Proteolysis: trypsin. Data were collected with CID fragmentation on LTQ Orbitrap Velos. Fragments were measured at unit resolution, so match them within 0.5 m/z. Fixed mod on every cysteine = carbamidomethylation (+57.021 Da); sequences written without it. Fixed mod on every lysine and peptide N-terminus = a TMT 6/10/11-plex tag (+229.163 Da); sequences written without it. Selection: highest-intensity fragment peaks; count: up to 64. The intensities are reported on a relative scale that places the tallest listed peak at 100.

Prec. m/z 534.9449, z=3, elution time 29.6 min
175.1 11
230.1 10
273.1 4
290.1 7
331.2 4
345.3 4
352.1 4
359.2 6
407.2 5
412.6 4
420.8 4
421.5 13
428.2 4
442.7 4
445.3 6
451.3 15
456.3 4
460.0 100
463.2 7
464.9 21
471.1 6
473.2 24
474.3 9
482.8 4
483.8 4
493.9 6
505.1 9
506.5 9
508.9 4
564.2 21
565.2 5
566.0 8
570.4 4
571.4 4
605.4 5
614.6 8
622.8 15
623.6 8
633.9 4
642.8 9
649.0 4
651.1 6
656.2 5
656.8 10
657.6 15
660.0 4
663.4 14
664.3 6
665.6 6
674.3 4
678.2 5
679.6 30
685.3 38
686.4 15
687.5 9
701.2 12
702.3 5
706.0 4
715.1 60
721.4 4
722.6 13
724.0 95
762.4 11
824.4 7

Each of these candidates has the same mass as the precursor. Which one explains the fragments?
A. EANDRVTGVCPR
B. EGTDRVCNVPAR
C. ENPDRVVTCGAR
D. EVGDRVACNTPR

C fits best.

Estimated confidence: near certain, 99%
Ion assignments:
460.0 y8(2+)
715.1 b11(2+)
685.3 b4
679.6 b10(2+)
473.2 b2
564.2 y5
686.4 b4 M+1
622.8 y11(2+)
663.4 y6
421.5 b5(2+)
175.1 y1
762.4 y7
474.3 b2 M+1
566.0 y10(2+)
824.4 b5-NH3
463.2 y4
664.3 y6 M+1
359.2 b1
565.2 y5 M+1
570.4 b3
456.3 b2-NH3